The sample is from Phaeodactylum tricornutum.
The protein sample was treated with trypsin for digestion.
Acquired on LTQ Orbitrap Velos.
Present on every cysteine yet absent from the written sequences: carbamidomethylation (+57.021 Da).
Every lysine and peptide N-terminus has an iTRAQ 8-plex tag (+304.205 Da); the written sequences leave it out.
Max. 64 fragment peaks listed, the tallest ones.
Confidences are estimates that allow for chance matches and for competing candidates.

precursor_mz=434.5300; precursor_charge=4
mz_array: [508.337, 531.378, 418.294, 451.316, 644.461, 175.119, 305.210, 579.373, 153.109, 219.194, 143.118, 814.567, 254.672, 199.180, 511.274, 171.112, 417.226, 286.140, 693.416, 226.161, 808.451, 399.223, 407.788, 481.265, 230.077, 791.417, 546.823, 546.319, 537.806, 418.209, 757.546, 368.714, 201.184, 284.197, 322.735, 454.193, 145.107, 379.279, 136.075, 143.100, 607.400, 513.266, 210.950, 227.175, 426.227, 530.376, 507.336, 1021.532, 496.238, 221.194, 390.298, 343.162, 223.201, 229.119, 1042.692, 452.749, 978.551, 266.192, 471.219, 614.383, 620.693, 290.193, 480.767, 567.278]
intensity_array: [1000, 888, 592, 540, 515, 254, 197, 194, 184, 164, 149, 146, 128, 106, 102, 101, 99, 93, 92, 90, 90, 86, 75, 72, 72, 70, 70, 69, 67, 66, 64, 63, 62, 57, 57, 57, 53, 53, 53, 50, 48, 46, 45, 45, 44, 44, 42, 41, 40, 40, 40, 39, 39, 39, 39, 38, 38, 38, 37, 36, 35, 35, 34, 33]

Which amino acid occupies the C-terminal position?
Residue: lysine (K).

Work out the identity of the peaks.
{"int. LG-CO": 143.118, "int. LG": 171.112, "int. LI-CO": 199.180, "y1(2+)": 226.161, "int. LI": 227.175, "int. LD": 229.119, "int. DN": 230.077, "y2(2+)": 254.672, "int. ILG": 284.197, "int. GLD": 286.140, "y3(2+)": 290.193, "intact tag": 305.210, "int. LDN": 343.162, "a1": 390.298, "int. LGLD": 399.223, "b1": 418.294, "y1": 451.316, "y6-NH3(2+)": 452.749, "y7-H2O(2+)": 480.767, "y7-NH3(2+)": 481.265, "y2": 508.337, "b2": 531.378, "y8-NH3(2+)": 537.806, "y8(2+)": 546.319, "y8(2+) 13C": 546.823, "y3": 579.373, "b3": 644.461, "y4": 693.416, "b4": 757.546, "y5-NH3": 791.417, "b5": 814.567, "y7": 978.551}

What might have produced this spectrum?
ILILGLDNAGK (fairly high, 90%); LLLLGLDNAGK (very low, 10%)
I/L variants: identical fragment masses.

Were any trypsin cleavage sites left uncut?
It has none.

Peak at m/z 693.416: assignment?
The peak at m/z 693.416 is assigned to y4, which represents the last 4 residues (NAGK), charge 1+.